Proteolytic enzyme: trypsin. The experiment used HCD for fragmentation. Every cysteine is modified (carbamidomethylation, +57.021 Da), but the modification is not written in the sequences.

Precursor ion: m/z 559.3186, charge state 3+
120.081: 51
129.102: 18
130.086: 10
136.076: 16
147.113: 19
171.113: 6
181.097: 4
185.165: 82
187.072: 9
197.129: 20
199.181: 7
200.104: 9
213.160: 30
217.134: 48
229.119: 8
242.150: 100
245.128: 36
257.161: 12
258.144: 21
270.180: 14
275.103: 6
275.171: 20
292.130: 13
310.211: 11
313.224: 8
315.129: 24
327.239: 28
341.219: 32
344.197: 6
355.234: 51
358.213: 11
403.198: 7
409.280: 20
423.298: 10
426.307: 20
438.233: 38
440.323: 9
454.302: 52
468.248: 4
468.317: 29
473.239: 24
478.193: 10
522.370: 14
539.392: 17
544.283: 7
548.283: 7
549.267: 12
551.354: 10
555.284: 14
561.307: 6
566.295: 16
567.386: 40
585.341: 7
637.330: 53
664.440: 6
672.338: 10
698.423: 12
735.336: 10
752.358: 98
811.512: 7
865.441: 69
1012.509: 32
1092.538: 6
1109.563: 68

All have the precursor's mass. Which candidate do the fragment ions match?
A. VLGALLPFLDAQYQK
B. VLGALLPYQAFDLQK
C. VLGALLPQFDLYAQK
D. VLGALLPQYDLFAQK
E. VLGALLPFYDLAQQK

Final answer: A, VLGALLPFLDAQYQK. Matched b and y ions: 17 for A, 11 for B, 11 for C, 11 for D and 13 for E.

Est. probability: 0.99
Ions assigned: 120.08: imm(F) | 129.10: y1-H2O | 130.09: y1-NH3 | 136.08: imm(Y) | 147.11: y1 | 171.11: int. LG | 185.17: a2 | 187.07: int. DA | 200.10: int. AQ | 213.16: b2 | 217.13: int. PF-CO | 229.12: int. LD | 242.15: int. LGA | 245.13: int. PF | 257.16: y2-H2O | 258.14: y2-NH3 | 270.18: b3 | 275.17: y2 | 292.13: int. QY | 313.22: a4 | 315.13: int. DAQ | 341.22: b4 | 355.23: int. LGAL | 358.21: int. LPF | 426.31: a5 | 438.23: y3 | 454.30: b5 | 473.24: int. PFLD | 478.19: int. DAQY | 539.39: a6 | 548.28: y4-H2O | 549.27: y4-NH3 | 555.28: y9 2+ | 566.30: y4 | 567.39: b6 | 637.33: y5 | 664.44: b7 | 672.34: int. PFLDAQ | 735.34: y6-NH3 | 752.36: y6 | 811.51: b8 | 865.44: y7 | 1012.51: y8 | 1092.54: y9-NH3 | 1109.56: y9